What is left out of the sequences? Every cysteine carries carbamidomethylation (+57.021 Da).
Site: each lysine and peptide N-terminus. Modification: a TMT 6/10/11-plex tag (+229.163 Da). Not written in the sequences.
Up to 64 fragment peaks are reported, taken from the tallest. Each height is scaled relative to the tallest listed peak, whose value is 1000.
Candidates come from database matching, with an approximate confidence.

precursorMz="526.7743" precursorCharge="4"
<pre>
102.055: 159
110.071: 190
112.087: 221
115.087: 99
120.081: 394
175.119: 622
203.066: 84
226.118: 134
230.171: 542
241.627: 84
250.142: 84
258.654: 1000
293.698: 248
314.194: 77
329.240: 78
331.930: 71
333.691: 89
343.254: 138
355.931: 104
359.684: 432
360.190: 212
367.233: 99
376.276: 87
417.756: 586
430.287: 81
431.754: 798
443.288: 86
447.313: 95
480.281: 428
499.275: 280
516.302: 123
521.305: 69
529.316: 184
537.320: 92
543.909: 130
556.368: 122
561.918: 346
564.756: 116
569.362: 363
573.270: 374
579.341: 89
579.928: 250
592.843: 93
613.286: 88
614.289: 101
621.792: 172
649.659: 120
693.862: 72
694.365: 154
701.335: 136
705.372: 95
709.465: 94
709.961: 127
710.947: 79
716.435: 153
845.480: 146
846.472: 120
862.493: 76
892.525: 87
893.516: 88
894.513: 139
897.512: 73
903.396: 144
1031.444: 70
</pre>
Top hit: LSRFEPPQSDSDGQRR
Posterior probability: 0.99
PTMs: only the fixed ones | Elemental formula: C85[13C]4H143N28[15N]O30 | Intensity explained: 65% | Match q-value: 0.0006 | Protein: U2 snRNP-associated SURP motif-containing protein (U2surp, Q6NV83) | Residues: 228-243 | Organism: Mus musculus | Measured neutral mass: 2103.068 Da | Order not shown by the fragments: P7-Q8, S9-D10, S11-D12, G13-R15
Fragment annotation:
175.119  y1
516.302  y4
258.654  y4^2
359.684  y6^2
573.270  y10^2
621.792  y11^2
343.254  b1
430.287  b2
293.698  b3^2
367.233  b4^2
862.493  b5
431.754  b5^2
480.281  b6^2
592.843  b8^2
693.862  b10^2
314.194  y2-NH3
499.275  y4-NH3
250.142  y4-NH3^2
701.335  y6-NH3
903.396  y8-NH3
1031.444  y9-NH3
564.756  y10-NH3^2
613.286  y11-NH3^2
569.362  b3-NH3
716.435  b4-NH3
845.480  b5-NH3
203.066  internal-SD
226.118  internal-PQ
102.055  imm(E)
112.087  imm(R-NH3)
120.081  imm(F)
230.171  cleaved tag

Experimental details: Sample from Mus musculus. The digest was prepared with trypsin. Fragmentation: HCD; instrument: LTQ Orbitrap Elite.